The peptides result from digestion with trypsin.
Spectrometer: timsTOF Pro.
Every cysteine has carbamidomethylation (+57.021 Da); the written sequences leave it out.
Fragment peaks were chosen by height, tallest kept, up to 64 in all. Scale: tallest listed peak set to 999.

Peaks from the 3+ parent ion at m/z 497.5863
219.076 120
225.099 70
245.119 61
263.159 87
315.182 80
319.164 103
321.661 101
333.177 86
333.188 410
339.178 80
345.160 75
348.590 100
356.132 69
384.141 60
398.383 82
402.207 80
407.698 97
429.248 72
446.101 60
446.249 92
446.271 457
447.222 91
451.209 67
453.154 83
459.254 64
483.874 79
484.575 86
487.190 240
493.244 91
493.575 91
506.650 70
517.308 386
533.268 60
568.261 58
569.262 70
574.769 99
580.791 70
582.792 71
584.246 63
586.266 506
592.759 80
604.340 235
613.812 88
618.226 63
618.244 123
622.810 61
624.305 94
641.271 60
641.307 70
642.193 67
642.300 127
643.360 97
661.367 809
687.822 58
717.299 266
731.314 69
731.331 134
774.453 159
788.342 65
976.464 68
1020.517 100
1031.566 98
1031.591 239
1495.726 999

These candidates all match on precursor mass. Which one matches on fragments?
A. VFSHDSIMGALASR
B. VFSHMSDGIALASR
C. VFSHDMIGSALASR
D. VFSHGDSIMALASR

C, which is VFSHDMIGSALASR. Matched b and y ions: 6 for A, 6 for B, 10 for C and 5 for D.

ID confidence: 99%
Peak annotations:
* 333.188 = y3
* 446.271 = y4
* 517.308 = y5
* 604.340 = y6
* 661.367 = y7
* 774.453 = y8
* 1020.517 = y10
* 622.810 = y12²⁺
* 586.266 = b5
* 717.299 = b6
* 315.182 = y3-H2O
* 429.248 = y4-NH3
* 643.360 = y7-H2O
* 613.812 = y12-H2O²⁺
* 687.822 = y13-NH3²⁺
* 568.261 = b5-H2O
* 225.099 = int. SH
* 487.190 = int. FSHD